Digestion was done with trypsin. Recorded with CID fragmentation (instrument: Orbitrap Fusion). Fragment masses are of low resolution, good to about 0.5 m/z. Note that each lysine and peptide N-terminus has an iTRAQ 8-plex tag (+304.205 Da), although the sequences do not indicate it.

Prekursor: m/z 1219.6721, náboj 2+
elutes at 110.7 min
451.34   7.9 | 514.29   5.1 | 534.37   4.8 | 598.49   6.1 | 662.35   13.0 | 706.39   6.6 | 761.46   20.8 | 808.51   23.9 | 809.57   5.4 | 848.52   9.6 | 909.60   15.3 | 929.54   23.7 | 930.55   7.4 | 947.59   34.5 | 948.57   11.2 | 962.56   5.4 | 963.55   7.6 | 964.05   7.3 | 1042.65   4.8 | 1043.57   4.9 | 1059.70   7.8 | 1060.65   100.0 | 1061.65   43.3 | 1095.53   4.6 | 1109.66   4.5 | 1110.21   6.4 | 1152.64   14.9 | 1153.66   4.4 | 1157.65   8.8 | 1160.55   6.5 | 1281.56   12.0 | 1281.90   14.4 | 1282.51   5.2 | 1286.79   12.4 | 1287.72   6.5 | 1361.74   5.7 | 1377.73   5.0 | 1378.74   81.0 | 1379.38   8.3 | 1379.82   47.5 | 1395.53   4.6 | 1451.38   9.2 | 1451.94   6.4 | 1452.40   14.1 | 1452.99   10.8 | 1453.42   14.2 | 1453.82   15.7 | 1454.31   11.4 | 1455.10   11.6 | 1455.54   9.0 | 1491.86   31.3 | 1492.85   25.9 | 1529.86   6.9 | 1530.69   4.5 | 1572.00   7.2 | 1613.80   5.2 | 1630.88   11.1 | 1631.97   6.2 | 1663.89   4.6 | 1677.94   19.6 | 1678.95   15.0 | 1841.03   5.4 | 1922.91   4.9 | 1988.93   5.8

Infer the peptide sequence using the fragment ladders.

Precursor m/z 1219.6721 at 2+ works out to 2437.330 Da neutral mass.

The y series is read from the C-terminus and starts from water plus a proton (19.018):
y1 451.34: +432.32 = K(+304.21)
y2 598.49: +147.15 = F
y4 808.51: +210.02 = maybe L/I + P; order not shown
y5 909.60: +101.09 = T
y? 1095.53: +185.93 = maybe W, or A + D, or E + G, or S + V; order not shown
y? 1152.64: +57.11 = G
y? 1281.90: +129.26 = E
y? 1378.74: +96.84 = P
y? 1491.86: +113.12 = L/I
y? 1677.94: +186.08 = maybe W, or A + D, or E + G, or S + V; order not shown
Subtracting the last y ion from MH+: 760.40 = residues left unassigned

Series: b; read from: N-terminus; start: a proton (1.007):
b2 534.37: +533.36 = maybe D + N, or Q + T, after taking off the terminal +304.21; order not shown
b3 662.35: +127.98 = Q
b4 761.46: +99.11 = V
b5 848.52: +87.06 = S
b6 947.59: +99.07 = V
b7 1060.65: +113.06 = L/I
b8 1157.65: +97.00 = P
b9 1286.79: +129.14 = E
b? 1529.86: +243.07 = maybe D + Q, or E + N, or G + W, or R + S; order not shown
b? 1630.88: +101.02 = T
b? 1841.03: +210.15 = maybe L/I + P; order not shown
From: last b ion; to: whole peptide (MH+ - H2O); difference: 579.30 = maybe F + K(+304.21), or K(+304.21) + M(+15.99); order not shown

From these steps alone: {533.36}QVSVLPEG{185.93}T{210.15}FK. Leu and Ile weigh the same, so both are written L.

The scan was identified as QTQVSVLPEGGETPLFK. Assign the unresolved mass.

Gap 533.36 -> (itraq8)-QT (533.312)
Gap 185.93 -> GE (186.064)
Gap 210.15 -> PL (210.137)
The whole peptide comes to 2437.368 Da, against 2437.330 measured.

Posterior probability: 0.99
Interpreted peaks:
- 451.34: y1
- 534.37: b2
- 598.49: y2
- 662.35: b3
- 761.46: b4
- 808.51: y4
- 809.57: y4 isotope
- 848.52: b5
- 909.60: y5
- 929.54: b6-H2O
- 947.59: b6
- 948.57: b6 isotope
- 1042.65: b7-H2O
- 1043.57: b7-NH3
- 1060.65: b7
- 1061.65: b7 isotope
- 1095.53: y7
- 1152.64: y8
- 1153.66: y8 isotope
- 1157.65: b8
- 1281.90: y9
- 1286.79: b9
- 1287.72: b9 isotope
- 1361.74: y10-NH3
- 1378.74: y10
- 1491.86: y11
- 1492.85: y11 isotope
- 1529.86: b12
- 1530.69: b12 isotope
- 1613.80: b13-NH3
- 1630.88: b13
- 1631.97: b13 isotope
- 1677.94: y13
- 1678.95: y13 isotope
- 1841.03: b15